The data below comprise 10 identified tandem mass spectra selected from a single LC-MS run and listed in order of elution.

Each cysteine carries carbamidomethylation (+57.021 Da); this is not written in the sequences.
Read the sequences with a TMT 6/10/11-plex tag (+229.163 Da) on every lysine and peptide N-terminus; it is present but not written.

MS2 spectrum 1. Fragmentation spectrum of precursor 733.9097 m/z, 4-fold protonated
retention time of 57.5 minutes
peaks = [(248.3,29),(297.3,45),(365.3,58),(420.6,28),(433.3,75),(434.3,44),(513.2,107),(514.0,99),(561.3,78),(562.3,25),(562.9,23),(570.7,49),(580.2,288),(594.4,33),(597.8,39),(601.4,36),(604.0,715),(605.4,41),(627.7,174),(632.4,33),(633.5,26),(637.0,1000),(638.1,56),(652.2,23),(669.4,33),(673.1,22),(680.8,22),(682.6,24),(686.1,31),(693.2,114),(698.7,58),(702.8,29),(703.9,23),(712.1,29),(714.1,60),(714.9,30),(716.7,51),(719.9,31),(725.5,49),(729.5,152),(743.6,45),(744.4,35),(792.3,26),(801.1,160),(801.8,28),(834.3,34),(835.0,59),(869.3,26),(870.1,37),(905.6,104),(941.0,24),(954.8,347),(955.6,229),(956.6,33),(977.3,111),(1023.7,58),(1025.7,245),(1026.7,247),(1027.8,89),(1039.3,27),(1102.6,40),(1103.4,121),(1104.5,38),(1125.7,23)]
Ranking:
1. GPSRPVPPPTEQQHAVPAQPAQGK | very high
Annotation: 637.0 = b16+++ | 604.0 = b15+++ | 954.8 = b16++ | 580.2 = b14+++ | 1025.7 = y8 | 801.1 = b13++ | 729.5 = y5 | 513.2 = y8++ | 433.3 = y2 | 365.3 = y5++ | 632.4 = y4 | 562.9 = y9++

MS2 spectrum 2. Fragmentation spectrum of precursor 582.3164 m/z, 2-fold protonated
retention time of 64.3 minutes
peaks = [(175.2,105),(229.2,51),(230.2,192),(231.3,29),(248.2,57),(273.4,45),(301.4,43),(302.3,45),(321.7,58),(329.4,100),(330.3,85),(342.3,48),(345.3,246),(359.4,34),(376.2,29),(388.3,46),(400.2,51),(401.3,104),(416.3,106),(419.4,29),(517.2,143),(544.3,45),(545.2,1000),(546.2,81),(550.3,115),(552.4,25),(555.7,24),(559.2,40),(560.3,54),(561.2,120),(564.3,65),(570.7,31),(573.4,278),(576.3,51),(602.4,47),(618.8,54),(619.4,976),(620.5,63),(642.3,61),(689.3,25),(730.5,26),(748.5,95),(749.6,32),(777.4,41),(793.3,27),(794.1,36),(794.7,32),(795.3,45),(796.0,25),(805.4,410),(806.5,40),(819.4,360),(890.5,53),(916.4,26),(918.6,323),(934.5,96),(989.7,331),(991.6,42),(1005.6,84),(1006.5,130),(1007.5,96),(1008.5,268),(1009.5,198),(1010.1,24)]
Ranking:
1. DAEPYLAR | very high
Annotation: 545.2 = b3 | 619.4 = y5 | 805.4 = b5 | 819.4 = y7 | 989.7 = b7 | 918.6 = b6 | 573.4 = precursor-H2O++ | 345.3 = b1 | 517.2 = a3 | 416.3 = b2 | 175.2 = y1 | 401.3 = y7-H2O++ | 748.5 = y6 | 546.2 = b3 isotope | 620.5 = y5 isotope | 642.3 = b4 | 890.5 = a6 | 229.2 = y2-NH3 | 342.3 = y3-NH3 | 602.4 = y5-NH3 | 388.3 = a2 | 806.5 = b5 isotope | 359.4 = y3 | 749.6 = y6 isotope | 730.5 = y6-H2O

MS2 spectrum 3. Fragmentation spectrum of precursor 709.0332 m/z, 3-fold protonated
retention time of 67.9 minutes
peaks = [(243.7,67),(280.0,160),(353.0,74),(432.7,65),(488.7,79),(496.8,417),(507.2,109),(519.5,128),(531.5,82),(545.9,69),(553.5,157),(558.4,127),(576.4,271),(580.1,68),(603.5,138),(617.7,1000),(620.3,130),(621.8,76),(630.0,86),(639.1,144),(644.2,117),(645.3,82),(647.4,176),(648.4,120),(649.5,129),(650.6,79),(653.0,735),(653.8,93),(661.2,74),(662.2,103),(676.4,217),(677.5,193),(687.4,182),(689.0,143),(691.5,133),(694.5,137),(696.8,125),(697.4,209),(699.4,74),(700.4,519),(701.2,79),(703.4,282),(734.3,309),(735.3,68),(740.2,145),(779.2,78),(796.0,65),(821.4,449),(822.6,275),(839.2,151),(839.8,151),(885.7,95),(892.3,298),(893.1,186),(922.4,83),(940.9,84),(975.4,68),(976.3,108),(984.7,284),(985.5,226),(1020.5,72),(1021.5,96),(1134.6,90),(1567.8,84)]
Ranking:
1. GRDFTGELQASSAGATTAR | very high
Annotation: 617.7 = b9++ | 653.0 = b10++ | 821.4 = y9 | 496.8 = b7++ | 734.3 = y8 | 892.3 = y10 | 703.4 = precursor-H2O+++ | 822.6 = y9 isotope | 576.4 = y6 | 687.4 = b4-H2O or b11-H2O++ | 647.4 = y7 | 280.0 = b3++ | 553.5 = b8++ | 839.8 = b15++ | 740.2 = b12++ | 519.5 = y5 | 696.8 = b11++ | 976.3 = b18++ | 940.9 = b17++ | 1567.8 = y16 | 1020.5 = y11 | 975.4 = b7-NH3 | 735.3 = y8 isotope | 432.7 = b6++

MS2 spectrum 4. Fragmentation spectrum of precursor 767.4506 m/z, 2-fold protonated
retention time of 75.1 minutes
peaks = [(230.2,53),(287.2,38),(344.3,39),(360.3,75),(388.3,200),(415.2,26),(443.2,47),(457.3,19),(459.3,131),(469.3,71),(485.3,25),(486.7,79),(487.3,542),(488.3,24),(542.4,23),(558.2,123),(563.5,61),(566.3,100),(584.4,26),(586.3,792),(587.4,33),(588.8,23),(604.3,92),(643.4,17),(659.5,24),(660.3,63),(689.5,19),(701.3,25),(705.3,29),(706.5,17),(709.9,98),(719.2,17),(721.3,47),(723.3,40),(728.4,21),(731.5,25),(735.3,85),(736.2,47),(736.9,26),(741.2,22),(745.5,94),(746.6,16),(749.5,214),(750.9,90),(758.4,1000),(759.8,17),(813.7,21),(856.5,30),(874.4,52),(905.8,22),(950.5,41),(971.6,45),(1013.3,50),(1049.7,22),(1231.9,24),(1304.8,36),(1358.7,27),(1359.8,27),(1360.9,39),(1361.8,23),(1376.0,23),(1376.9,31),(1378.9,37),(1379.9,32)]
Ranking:
1. AALVGTAGTPPPPR | high
Annotation: 758.4 = precursor-H2O++ | 566.3 = b4-H2O | 563.5 = y5 | 721.3 = y7 | 971.6 = b9 | 950.5 = y10 | 344.3 = a2 | 584.4 = b4 | 485.3 = b3 | 1049.7 = y11 | 813.7 = b7 | 457.3 = a3

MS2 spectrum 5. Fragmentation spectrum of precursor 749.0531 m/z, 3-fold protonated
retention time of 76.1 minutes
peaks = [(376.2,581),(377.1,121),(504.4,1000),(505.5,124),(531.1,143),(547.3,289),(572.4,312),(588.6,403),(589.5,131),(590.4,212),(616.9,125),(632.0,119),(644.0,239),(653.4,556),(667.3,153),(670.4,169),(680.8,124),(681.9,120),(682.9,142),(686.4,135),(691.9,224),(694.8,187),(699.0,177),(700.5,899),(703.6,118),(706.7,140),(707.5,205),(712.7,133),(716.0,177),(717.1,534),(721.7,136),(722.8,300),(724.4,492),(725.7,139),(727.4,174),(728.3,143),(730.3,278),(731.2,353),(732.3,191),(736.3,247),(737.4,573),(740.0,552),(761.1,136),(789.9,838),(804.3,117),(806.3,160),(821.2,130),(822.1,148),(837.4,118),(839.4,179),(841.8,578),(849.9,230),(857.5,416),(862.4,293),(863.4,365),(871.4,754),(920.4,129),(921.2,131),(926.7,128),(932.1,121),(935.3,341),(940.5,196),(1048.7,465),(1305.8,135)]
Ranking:
1. TQIQYGQQETDGYQK | very high
Annotation: 504.4 = y2 | 700.5 = b4 | 789.9 = b12++ | 871.4 = b13++ | 376.2 = y1 | 653.4 = b9++ | 724.4 = y4 | 1048.7 = b7 | 588.6 = b8++ | 863.4 = b5 | 935.3 = b14++ | 572.4 = b3 | 862.4 = b13-H2O++ | 691.9 = y10++ | 707.5 = y4-NH3 | 940.5 = y6 | 839.4 = y5 | 667.3 = y3 | 1305.8 = b9 | 920.4 = b6 | 926.7 = b14-H2O++ | 505.5 = y2 isotope | 377.1 = y1 isotope | 837.4 = y12++

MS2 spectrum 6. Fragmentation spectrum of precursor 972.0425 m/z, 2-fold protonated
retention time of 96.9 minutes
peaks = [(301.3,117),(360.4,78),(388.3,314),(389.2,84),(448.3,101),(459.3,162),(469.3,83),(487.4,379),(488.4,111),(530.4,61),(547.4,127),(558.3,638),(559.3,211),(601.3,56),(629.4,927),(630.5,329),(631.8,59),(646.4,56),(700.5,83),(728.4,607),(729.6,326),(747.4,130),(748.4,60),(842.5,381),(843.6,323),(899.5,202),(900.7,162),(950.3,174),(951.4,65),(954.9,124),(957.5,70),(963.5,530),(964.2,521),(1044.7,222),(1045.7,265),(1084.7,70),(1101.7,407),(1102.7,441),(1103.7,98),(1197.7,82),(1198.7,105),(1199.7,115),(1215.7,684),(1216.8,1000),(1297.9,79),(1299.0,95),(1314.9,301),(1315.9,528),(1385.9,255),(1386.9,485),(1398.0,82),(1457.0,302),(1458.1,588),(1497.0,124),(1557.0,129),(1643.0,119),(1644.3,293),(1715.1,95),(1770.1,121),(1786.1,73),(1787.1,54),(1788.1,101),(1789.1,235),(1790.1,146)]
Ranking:
1. ASVAAVNGPSLTVVSGER | very high
Annotation: 629.4 = b5 | 1215.7 = y12 | 558.3 = b4 | 728.4 = b6 | 963.5 = precursor-H2O++ | 1101.7 = y11 | 842.5 = b7 | 487.4 = b3 | 630.5 = b5 isotope | 729.6 = b6 isotope | 388.3 = b2 | 1457.0 = y15 | 1314.9 = y13 | 1385.9 = y14 | 1044.7 = y10 | 559.3 = b4 isotope | 899.5 = b8 | 459.3 = a3 | 747.4 = y7 | 547.4 = y5 | 1643.0 = y17 | 301.3 = b1 | 488.4 = b3 isotope | 1198.7 = y12-NH3 | 448.3 = y4 | 389.2 = b2 isotope | 469.3 = b3-H2O | 700.5 = a6 | 1197.7 = y12-H2O | 1297.9 = b12 | 360.4 = a2 | 1084.7 = y11-NH3 | 748.4 = y7 isotope | 646.4 = y6 | 601.3 = a5

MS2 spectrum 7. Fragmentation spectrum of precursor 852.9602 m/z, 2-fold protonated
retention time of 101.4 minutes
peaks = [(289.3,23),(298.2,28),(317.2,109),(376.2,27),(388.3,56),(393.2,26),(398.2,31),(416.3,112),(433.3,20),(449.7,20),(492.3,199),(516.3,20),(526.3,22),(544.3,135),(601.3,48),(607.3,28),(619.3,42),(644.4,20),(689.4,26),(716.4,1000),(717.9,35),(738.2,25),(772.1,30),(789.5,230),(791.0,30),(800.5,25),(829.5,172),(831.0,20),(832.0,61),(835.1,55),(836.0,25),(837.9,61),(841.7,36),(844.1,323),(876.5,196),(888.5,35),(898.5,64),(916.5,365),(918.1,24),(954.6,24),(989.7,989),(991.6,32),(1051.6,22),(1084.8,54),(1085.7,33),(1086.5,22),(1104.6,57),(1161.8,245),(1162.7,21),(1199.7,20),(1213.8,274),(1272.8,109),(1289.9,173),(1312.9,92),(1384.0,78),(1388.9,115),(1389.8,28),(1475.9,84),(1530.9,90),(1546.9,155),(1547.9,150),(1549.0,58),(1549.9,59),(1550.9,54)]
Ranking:
1. SVQGDLSPAEVAFR | very high
Annotation: 716.4 = b5 | 989.7 = y9 | 916.5 = b7 | 844.1 = precursor-H2O++ | 1213.8 = b10 | 1161.8 = y11 | 789.5 = y7 | 492.3 = y4 | 876.5 = y8 | 1289.9 = y12 | 829.5 = b6 | 544.3 = b3 | 1388.9 = y13 | 416.3 = b2 | 317.2 = b1 | 1272.8 = y12-NH3 | 1312.9 = b11 | 1530.9 = b13 | 1384.0 = b12 | 898.5 = b7-H2O | 1104.6 = y10 | 388.3 = a2 | 1084.8 = b9 | 601.3 = b4 | 888.5 = a7 | 1085.7 = b9 isotope | 398.2 = b2-H2O | 1389.8 = y13 isotope | 376.2 = y3-NH3 | 393.2 = y3 | 289.3 = a1 | 526.3 = b3-H2O | 1162.7 = y11 isotope | 516.3 = a3

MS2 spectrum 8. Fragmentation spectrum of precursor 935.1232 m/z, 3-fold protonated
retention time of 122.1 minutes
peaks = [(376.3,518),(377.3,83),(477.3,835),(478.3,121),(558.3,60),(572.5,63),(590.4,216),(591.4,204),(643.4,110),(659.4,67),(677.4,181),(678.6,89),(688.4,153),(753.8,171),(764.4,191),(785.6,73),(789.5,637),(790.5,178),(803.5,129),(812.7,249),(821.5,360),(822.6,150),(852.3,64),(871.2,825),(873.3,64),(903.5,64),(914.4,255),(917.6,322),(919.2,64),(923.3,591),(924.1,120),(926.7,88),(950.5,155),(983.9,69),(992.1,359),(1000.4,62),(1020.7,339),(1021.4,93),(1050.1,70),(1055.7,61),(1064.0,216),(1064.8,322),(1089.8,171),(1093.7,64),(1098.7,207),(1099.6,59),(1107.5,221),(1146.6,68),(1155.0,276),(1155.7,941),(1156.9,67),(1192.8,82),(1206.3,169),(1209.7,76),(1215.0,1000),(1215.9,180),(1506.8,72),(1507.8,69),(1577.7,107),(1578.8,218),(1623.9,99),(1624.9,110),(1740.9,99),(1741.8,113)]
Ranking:
1. EGAAANEQMDEMAYLEGSSLTK | very high
Annotation: 1215.0 = b21++ | 477.3 = y2 | 871.2 = b14++ | 789.5 = b13++ | 376.3 = y1 | 821.5 = y6 | 992.1 = b16++ | 1020.7 = b17++ | 1155.0 = b20-H2O++ | 1107.5 = b19++ | 1064.0 = b18++ | 590.4 = y3 | 1098.7 = b19-H2O++ | 764.4 = y5 | 677.4 = y4 | 753.8 = b12++ | 950.5 = y7 | 688.4 = b11++ | 822.6 = y6 isotope | 803.5 = y6-H2O | 478.3 = y2 isotope | 1577.7 = b13 | 377.3 = y1 isotope | 1209.7 = y9-NH3 | 1506.8 = b12 | 1507.8 = b12 isotope | 659.4 = y4-H2O | 572.5 = y3-H2O | 1000.4 = b8 | 558.3 = b4

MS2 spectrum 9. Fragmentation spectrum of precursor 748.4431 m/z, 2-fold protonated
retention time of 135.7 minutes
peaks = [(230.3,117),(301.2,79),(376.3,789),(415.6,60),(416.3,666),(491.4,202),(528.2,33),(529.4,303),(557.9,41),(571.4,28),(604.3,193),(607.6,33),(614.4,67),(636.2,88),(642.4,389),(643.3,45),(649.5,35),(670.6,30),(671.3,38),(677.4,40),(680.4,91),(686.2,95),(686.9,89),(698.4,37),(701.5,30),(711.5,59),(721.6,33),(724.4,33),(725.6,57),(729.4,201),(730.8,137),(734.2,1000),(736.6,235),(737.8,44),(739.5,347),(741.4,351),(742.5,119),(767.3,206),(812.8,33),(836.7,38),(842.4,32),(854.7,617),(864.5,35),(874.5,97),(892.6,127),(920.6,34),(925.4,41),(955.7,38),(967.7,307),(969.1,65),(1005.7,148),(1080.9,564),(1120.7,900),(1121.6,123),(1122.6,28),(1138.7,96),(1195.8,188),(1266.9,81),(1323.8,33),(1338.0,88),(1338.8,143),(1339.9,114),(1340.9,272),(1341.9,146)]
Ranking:
1. ADLLSYLDK | very high
Annotation: 1120.7 = b8 | 376.3 = y1 | 416.3 = b2 | 854.7 = y5 | 1080.9 = y7 | 642.4 = b4 | 739.5 = precursor-H2O++ | 967.7 = y6 | 529.4 = b3 | 491.4 = y2 | 729.4 = b5 | 604.3 = y3 | 1195.8 = y8 | 1005.7 = b7 | 892.6 = b6 | 1121.6 = b8 isotope | 874.5 = b6-H2O | 301.2 = b1 | 614.4 = a4 | 711.5 = b5-H2O | 643.3 = b4 isotope | 864.5 = a6 | 701.5 = a5

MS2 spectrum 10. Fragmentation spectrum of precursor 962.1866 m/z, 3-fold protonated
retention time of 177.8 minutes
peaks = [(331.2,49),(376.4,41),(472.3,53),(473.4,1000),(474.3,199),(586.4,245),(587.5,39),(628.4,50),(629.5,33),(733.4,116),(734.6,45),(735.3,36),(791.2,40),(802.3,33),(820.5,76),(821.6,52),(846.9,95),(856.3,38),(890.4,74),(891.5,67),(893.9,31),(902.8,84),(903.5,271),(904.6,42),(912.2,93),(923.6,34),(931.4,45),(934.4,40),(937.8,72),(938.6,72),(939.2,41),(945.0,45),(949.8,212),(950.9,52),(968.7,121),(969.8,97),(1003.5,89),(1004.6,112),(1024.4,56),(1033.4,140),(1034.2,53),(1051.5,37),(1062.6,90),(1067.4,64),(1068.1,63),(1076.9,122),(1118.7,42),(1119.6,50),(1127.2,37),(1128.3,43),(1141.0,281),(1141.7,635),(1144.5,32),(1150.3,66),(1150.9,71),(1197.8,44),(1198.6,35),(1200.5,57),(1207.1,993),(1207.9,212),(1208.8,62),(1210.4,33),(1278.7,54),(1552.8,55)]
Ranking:
1. TPTVYVLDCSDAGTLLESFLPK | very high
Annotation: 473.4 = y2 | 1207.1 = b20++ | 1141.0 = b19-H2O++ | 586.4 = y3 | 949.8 = y6 | 474.3 = y2 isotope | 1033.4 = b17++ | 1076.9 = b18++ | 968.7 = b16++ | 733.4 = y4 | 846.9 = b14-H2O++ or b14-NH3++ | 912.2 = b15++ | 1062.6 = y7 | 1003.5 = b7 | 902.8 = b15-H2O++ | 820.5 = y5 | 890.4 = b6 | 1150.3 = b19++ | 1278.7 = b9 | 950.9 = y6 isotope | 628.4 = b4 | 331.2 = b1 | 1197.8 = b20-H2O++ | 1118.7 = b8 | 376.4 = y1 | 587.5 = y3 isotope

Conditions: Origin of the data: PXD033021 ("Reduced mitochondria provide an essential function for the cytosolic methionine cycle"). Sample origin: Paratrimastix pyriformis. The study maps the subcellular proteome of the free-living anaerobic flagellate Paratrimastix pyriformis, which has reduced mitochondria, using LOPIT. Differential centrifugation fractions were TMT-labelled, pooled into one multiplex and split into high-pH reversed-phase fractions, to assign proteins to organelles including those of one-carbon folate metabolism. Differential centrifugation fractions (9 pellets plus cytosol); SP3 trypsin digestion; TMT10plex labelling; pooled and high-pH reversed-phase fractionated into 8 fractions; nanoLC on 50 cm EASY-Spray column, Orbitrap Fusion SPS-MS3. Experimental condition: material: cells; tmt channels: differential centrifugation subcellular fractions (LOPIT). Proteins were proteolysed with trypsin. Instrument: Orbitrap Fusion; fragmentation: CID. The fragment scans are low resolution (about ±0.5 m/z).